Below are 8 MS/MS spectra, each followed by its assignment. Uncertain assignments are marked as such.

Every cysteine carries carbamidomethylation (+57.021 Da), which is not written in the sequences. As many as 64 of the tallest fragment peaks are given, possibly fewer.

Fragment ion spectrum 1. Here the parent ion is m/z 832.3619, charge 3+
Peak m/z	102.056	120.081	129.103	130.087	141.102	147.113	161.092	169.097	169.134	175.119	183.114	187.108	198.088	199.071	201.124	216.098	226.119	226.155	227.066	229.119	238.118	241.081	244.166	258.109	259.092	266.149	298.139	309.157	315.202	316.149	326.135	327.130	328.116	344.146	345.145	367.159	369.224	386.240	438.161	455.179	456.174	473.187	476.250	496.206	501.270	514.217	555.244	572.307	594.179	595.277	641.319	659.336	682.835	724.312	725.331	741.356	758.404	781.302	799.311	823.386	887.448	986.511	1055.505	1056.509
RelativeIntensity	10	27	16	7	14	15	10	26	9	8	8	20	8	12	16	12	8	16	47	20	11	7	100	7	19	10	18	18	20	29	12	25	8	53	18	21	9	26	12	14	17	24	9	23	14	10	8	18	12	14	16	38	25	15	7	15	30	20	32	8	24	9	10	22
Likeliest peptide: [Acetyl]-SDVEENTVPAS[Phospho]EEVEVSADAAPK
How sure: 0.80
Lower-ranked matches: [Acetyl]-SDVEENT[Phospho]VPASEEVEVSADAAPK (prob. 0.20)
These differ only in where the modification sits.
Interpreted peaks (best match): 147.113 y1; 244.166 y2; 315.202 y3; 386.240 y4; 501.270 y5; 572.307 y6; 659.336 y7; 758.404 y8; 887.448 y9; 986.511 y10; 344.146 b3; 473.187 b4; 129.103 y1-H2O; 130.087 y1-NH3; 226.155 y2-H2O; 741.356 y15-H3PO4^2; 227.066 b2-H2O; 326.135 b3-H2O; 455.179 b4-H2O; 799.311 b7-H2O; 102.056 a1; 316.149 a3; 141.102 PA-CO internal; 169.097 PA internal; 183.114 TV-H2O internal; 187.108 VS internal; 198.088 NT-H2O internal; 201.124 TV internal; 216.098 NT internal; 229.119 VE internal; 241.081 EE-H2O internal; 258.109 ADA internal; 259.092 EE internal; 594.179 PAS[Phospho]EE internal

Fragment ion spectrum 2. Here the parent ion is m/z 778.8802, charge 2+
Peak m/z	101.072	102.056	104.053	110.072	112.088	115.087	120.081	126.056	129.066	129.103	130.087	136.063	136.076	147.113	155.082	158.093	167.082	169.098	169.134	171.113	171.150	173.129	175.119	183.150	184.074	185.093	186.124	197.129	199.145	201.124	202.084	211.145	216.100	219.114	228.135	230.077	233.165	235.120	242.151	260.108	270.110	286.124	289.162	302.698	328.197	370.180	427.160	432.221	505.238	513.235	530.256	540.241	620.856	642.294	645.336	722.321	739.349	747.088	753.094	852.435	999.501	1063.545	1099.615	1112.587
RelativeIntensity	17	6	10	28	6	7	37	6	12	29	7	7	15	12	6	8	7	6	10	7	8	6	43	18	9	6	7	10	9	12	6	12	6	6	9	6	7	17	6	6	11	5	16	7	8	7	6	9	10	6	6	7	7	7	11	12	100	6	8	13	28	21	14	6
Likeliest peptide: GASDGGIFIPHSENR
How sure: 0.90
Interpreted peaks: 175.119 y1; 289.162 y2; 505.238 y4; 642.294 y5; 739.349 y6; 852.435 y7; 999.501 y8; 1112.587 y9; 129.066 b2; 216.100 b3; 158.093 y1-NH3; 722.321 y6-NH3; 427.160 b6-H2O; 540.241 b7-H2O; 101.072 a2; 171.113 GI internal; 183.150 IP-CO internal; 211.145 IP internal; 228.135 GGI internal; 230.077 DGG internal; 235.120 PH internal; 102.056 imm(E); 110.072 imm(H); 112.088 imm(R-NH3); 120.081 imm(F)

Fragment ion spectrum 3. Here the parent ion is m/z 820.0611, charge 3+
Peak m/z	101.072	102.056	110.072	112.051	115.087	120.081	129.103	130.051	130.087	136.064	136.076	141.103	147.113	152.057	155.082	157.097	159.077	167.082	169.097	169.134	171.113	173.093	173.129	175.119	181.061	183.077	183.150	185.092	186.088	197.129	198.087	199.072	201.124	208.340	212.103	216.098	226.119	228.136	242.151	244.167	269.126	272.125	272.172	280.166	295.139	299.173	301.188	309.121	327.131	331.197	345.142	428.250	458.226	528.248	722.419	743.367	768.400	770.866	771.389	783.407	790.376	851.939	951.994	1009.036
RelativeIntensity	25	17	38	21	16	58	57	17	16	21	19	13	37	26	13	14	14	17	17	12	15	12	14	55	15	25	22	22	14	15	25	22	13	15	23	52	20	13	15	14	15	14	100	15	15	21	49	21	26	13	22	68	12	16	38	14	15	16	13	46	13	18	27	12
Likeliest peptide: [Acetyl]-SSQISLHPRPLQPS[Phospho]PSSSSSTR
How sure: 0.20
Lower-ranked matches: [Acetyl]-SSQISLHPRPLQPSPSS[Phospho]SSSTR (prob. 0.15); [Acetyl]-SSQISLHPRPLQPSPS[Phospho]SSSSTR (prob. 0.15); [Acetyl]-SSQISLHPRPLQPSPSSS[Phospho]SSTR (prob. 0.15); other (prob. 0.35)
These differ only in where the modification sits.
Interpreted peaks (best match): 175.119 y1; 130.051 b1; 345.142 b3; 458.226 b4; 790.376 y8-H2O; 783.407 y15-H3PO4^2; 851.939 y16-H3PO4^2; 951.994 y18-H3PO4^2; 199.072 b2-H2O; 327.131 b3-H2O; 102.056 a1; 272.125 PSS internal; 101.072 imm(Q); 110.072 imm(H)

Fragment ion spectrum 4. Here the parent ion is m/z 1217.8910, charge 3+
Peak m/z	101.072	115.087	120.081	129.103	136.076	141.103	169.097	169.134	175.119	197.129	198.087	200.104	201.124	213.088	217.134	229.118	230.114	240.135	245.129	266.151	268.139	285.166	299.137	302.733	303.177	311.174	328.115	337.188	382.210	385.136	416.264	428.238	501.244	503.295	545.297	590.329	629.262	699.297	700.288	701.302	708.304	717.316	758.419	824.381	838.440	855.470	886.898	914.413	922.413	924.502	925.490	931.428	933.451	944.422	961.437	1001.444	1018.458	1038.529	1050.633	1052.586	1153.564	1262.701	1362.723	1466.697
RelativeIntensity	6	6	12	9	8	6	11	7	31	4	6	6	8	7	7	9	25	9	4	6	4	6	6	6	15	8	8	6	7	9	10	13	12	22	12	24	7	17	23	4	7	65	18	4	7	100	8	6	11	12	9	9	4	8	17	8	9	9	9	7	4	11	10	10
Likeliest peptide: QRTDTDPFGPDDSLTGSAILGGAQDNS[Phospho]PPASSLQR
How sure: 0.99
Interpreted peaks: 175.119 y1; 303.177 y2; 416.264 y3; 503.295 y4; 590.329 y5; 758.419 y7; 855.470 y8; 428.238 y8^2; 285.166 b2; 501.244 b4; 717.316 b6; 961.437 b8; 1018.458 b9; 931.428 b18^2; 838.440 y8-NH3; 924.502 y9-H3PO4; 1038.529 y10-H3PO4; 1153.564 y11-H3PO4; 1466.697 y15-H3PO4; 268.139 b2-NH3; 699.297 b6-H2O; 700.288 b6-NH3; 944.422 b8-NH3; 1001.444 b9-NH3; 886.898 b17-H2O^2; 922.413 b18-H2O^2; 101.072 a1; 141.103 PA-CO internal; 169.097 PA internal; 200.104 AQ internal; 201.124 SL internal; 213.088 DP internal; 217.134 PF-CO internal; 245.129 PF internal; 266.151 PPA internal; 328.115 PDD internal; 385.136 GPDD internal; 629.262 PFGPDD internal; 120.081 imm(F)

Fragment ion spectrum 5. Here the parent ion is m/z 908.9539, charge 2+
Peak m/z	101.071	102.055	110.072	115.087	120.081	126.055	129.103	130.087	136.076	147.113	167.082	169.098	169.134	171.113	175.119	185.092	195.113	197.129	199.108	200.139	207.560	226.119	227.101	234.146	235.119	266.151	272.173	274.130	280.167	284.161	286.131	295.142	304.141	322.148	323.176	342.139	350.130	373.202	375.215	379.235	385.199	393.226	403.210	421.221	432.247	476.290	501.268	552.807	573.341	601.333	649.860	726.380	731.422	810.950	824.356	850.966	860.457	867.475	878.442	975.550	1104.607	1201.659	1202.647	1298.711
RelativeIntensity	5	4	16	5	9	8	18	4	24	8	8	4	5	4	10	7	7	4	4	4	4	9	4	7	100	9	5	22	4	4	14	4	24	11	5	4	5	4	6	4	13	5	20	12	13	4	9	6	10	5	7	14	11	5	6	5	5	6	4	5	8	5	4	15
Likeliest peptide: HPSVPPPPLAPQS[Phospho]PTSK
How sure: 0.99
Interpreted peaks: 147.113 y1; 234.146 y2; 432.247 y4; 824.356 y7; 235.119 b2; 322.148 b3; 421.221 b4; 129.103 y1-H2O; 130.087 y1-NH3; 501.268 y5-H3PO4; 726.380 y7-H3PO4; 1104.607 y11-H3PO4; 552.807 y11-H3PO4^2; 1298.711 y13-H3PO4; 649.860 y13-H3PO4^2; 304.141 b3-H2O; 403.210 b4-H2O; 975.550 b10-H2O; 601.333 b12-NH3^2; 393.226 a4; 167.082 PS-H2O internal; 169.098 AP internal; 169.134 VP-CO internal; 171.113 PT-CO internal; 185.092 PS internal; 195.113 PP internal; 197.129 VP internal; 199.108 PT internal; 226.119 PQ internal; 266.151 PSV-H2O internal; 284.161 PSV internal; 379.235 PPLA internal; 476.290 PPPLA internal; 573.341 PPPPLA internal; 101.071 imm(Q); 110.072 imm(H)

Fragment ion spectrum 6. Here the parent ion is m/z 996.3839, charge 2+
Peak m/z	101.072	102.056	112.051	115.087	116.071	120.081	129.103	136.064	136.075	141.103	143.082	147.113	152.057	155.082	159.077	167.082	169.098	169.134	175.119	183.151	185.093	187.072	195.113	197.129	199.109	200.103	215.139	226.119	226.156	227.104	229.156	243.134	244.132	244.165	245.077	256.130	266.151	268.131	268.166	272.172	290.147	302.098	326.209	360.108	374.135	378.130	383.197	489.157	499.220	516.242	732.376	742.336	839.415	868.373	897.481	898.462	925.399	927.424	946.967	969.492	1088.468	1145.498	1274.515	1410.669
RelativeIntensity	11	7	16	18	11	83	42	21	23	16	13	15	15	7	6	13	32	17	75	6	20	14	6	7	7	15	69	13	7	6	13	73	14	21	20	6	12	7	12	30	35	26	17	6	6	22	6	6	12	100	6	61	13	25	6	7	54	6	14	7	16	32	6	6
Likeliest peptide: LEFDDEGYGGS[Phospho]PEPEDR
How sure: 0.99
Interpreted peaks: 175.119 y1; 290.147 y2; 516.242 y4; 742.336 y6; 243.134 b2; 499.220 y4-NH3; 868.373 y8-H3PO4; 925.399 y9-H3PO4; 1088.468 y10-H3PO4; 215.139 a2; 159.077 EG-CO internal; 187.072 EG internal; 199.109 PE-CO internal; 227.104 PE internal; 245.077 DE internal; 302.098 DEG internal; 378.130 FDD internal; 102.056 imm(E); 120.081 imm(F); 136.075 imm(Y)

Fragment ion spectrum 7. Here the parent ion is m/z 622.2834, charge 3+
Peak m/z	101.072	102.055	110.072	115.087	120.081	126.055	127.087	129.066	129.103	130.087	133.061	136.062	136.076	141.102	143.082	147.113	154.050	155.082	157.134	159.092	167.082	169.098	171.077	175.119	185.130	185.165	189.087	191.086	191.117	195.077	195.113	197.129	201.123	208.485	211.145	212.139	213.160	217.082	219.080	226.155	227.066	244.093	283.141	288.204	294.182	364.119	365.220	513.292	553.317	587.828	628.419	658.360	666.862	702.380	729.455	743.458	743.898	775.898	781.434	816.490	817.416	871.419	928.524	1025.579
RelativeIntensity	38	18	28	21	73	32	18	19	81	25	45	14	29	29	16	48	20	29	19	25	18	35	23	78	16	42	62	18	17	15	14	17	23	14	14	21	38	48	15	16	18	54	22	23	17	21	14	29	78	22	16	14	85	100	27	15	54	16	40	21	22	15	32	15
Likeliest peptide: SEM[Oxidation]ASAS[Phospho]PARPALSHTR
How sure: 0.90
Interpreted peaks: 175.119 y1; 781.434 y7; 553.317 y10^2; 217.082 b2; 364.119 b3; 587.828 y11-H3PO4^2; 666.862 y13-H3PO4^2; 702.380 y14-H3PO4^2; 775.898 y15-H3PO4^2; 189.087 a2; 102.055 imm(E); 110.072 imm(H)

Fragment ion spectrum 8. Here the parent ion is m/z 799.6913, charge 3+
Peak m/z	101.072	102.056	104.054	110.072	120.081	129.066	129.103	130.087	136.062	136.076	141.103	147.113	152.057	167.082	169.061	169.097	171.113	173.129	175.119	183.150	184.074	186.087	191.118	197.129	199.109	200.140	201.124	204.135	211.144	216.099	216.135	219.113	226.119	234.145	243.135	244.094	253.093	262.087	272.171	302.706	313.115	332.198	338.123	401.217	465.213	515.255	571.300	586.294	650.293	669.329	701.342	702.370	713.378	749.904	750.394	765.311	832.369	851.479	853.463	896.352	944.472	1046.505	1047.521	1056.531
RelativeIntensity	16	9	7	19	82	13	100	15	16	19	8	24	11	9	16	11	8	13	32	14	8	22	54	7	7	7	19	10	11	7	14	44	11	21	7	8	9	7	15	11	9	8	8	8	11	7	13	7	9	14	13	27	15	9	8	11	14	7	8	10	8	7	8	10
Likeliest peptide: AFISTKPSFS[Phospho]NLQMDANGGM[Oxidation]GK
How sure: 0.35
Lower-ranked matches: AFISTKPS[Phospho]FSNLQMDANGGM[Oxidation]GK (prob. 0.30); AFIS[Phospho]TKPSFSNLQMDANGGM[Oxidation]GK (prob. 0.15); AFIST[Phospho]KPSFSNLQMDANGGM[Oxidation]GK (prob. 0.10)
These differ only in where the modification sits.
Interpreted peaks (best match): 147.113 y1; 204.135 y2; 465.213 y5; 650.293 y7; 896.352 y9; 219.113 b2; 332.198 b3; 129.103 y1-H2O; 130.087 y1-NH3; 515.255 y6-CH4SO; 586.294 y7-CH4SO; 401.217 b4-H2O; 702.370 b13-H3PO4^2; 191.118 a2; 262.087 GGM[Oxidation] internal; 101.072 imm(Q); 104.054 imm(M); 120.081 imm(F)

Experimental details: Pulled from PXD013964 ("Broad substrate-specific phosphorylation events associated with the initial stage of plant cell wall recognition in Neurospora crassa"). The origin of the sample is Neurospora crassa. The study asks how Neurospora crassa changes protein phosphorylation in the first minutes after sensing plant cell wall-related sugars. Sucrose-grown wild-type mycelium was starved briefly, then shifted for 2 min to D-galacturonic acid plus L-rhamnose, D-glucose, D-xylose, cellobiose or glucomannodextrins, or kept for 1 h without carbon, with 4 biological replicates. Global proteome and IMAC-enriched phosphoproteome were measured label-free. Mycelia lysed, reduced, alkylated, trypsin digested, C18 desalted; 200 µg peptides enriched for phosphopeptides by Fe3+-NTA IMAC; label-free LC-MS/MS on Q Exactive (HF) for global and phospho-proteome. enzyme=trypsin.